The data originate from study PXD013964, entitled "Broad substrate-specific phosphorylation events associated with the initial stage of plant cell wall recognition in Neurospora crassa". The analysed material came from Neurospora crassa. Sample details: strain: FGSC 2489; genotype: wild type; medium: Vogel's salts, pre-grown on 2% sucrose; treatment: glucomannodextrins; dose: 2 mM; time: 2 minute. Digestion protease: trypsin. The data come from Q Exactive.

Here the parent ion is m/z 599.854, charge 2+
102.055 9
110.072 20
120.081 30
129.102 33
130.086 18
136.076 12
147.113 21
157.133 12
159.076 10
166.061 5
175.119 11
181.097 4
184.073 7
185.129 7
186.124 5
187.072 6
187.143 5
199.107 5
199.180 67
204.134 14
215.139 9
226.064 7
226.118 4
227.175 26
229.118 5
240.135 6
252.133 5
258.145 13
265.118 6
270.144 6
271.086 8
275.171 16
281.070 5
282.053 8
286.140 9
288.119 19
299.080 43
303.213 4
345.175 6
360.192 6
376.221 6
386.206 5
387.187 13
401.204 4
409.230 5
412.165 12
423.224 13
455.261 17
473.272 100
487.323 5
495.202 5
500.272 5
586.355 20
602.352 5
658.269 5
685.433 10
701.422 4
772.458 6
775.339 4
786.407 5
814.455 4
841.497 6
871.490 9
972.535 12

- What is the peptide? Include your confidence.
  LLTGEVIPTAGK
ID confidence: almost certain

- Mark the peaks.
  473.272 y5, 199.180 a2, 129.102 y1-H2O, 227.175 b2, 147.113 y1, 586.355 y6, 288.119 int TGE, 130.086 y1-NH3, 455.261 y5-H2O, 275.171 y3, 204.134 y2, 258.145 y3-NH3, 387.187 int TGEV, 972.535 y10, 159.076 int TG, 871.490 y9, 286.140 int GEV, 215.139 int LT, 102.055 immonium E, 376.221 y4, 270.144 int PTA, 187.072 int GE, 187.143 int LT-CO, 229.118 int EV, 252.133 int PTA-H2O, 199.107 int PT, 186.124 y2-H2O, 401.204 int LTGE, 181.097 int PT-H2O

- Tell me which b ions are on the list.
  b2.

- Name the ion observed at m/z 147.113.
  The ion y1 accounts for m/z 147.113: the last residue (K), charge 1+.

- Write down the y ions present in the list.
  y1, y2, y3, y4, y5, y6, y9 and y10.